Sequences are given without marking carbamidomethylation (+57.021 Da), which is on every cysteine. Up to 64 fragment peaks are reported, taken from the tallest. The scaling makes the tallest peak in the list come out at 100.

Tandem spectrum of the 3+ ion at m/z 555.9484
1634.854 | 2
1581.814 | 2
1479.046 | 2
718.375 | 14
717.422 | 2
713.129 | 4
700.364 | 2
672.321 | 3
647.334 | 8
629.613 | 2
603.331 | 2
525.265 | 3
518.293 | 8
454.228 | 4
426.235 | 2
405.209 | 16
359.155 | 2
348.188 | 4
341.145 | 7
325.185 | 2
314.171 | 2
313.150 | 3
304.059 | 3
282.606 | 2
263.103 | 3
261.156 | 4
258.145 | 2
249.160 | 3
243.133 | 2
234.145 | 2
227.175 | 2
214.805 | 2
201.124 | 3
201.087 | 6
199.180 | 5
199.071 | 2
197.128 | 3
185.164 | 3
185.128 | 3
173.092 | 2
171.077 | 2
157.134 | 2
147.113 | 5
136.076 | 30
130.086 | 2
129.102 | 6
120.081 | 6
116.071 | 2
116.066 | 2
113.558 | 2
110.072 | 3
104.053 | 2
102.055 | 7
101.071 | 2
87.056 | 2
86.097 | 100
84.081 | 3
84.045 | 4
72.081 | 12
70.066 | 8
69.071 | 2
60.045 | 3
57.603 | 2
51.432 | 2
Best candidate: ESAAIAEYIAEIGSNK (firm, 99%)
Modified residues: none; Share of listed intensity explained: 72%; Bonds covered: 9 of 15; Organism: Cryptococcus neoformans; Measured neutral mass: 1664.823 Da; Order taken from the database: E1-A4, I5-E7, Y8-I9
Peaks accounted for:
ion	m/z
immonium L/I	86.10
immonium Y	136.08
y4+	405.21
y7+	718.38
y5+	518.29
y6+	647.33
b4-H2O+	341.15
a1+	102.06
internal-AE	201.09
y1-H2O+	129.10
y1+	147.11
b5-H2O+	454.23
y2+	261.16
immonium E-H2O	84.05
y3+	348.19
b7+	672.32
internal-AI	185.13
b6-H2O+	525.27
immonium S	60.05
immonium K-NH3	84.08
y1-NH3+	130.09
internal-IAE	314.17
b4+	359.16
internal-AE-CO	173.09
internal-AI-CO	157.13
internal-EI	243.13
immonium N	87.06
y7-H2O+	700.36
b2-H2O+	199.07
internal-IGS	258.15

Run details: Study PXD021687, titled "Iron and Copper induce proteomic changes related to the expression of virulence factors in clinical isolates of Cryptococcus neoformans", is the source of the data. This one is from Cryptococcus neoformans VNI. Conditions of this sample: strain: clinical isolate 2807 (VNI); material: cytoplasmic protein extract of yeast cells; medium: minimal medium. The protein sample was treated with trypsin for digestion. The peptides were measured on Q Exactive HF.